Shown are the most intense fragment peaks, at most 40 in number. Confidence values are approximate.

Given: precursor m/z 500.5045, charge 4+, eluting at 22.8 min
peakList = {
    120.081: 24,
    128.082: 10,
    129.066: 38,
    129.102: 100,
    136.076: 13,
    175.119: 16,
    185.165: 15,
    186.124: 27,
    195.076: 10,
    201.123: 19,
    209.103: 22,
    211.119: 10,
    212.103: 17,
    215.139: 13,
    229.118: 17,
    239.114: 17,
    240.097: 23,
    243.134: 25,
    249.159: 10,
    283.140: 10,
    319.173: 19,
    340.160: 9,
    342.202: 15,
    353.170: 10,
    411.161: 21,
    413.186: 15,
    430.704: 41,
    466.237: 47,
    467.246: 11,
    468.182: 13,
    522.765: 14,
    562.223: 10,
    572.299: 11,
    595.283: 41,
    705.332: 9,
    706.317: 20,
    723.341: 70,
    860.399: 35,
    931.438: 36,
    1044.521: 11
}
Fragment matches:
| m/z | ion |
|---|---|
| 175.119 | y1 +R |
| 319.173 | y3 +SG |
| 466.237 | y4 +F |
| 595.283 | y5 +E |
| 723.341 | y6 +Q |
| 860.399 | y7 +H |
| 430.704 | y7++ |
| 931.438 | y8 +A |
| 1044.521 | y9 +I |
| 522.765 | y9++ |
| 572.299 | y10++ +V |
| 705.332 | y6-H2O |
| 706.317 | y6-NH3 |
| 353.170 | y6-H2O++ |
| 239.114 | b2-H2O |
| 240.097 | b2-NH3 |
| 411.161 | b4-H2O |
| 468.182 | b5-H2O |
| 186.124 | int. GK |
| 201.123 | int. EV-CO |
| 209.103 | int. AH |
| 215.139 | int. IE-CO |
| 229.118 | int. EV |
| 243.134 | int. IE |
| 342.202 | int. IEV |
| 120.081 | imm. F |
Best match: QQGDGKIEVIAHQEFSGR - high
Elemental formula: C85H135N27O29
Bonds covered: 9 of 17
Peptide ends: one end was not made by the enzyme
Order not shown by the fragments: Q1-E8, S16-G17

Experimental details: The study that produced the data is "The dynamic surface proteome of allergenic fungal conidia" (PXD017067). Recorded for this sample: organism: Alternaria alternata; material: resting conidia. The peptides come from proteins digested with trypsin. Which instrument? Q Exactive.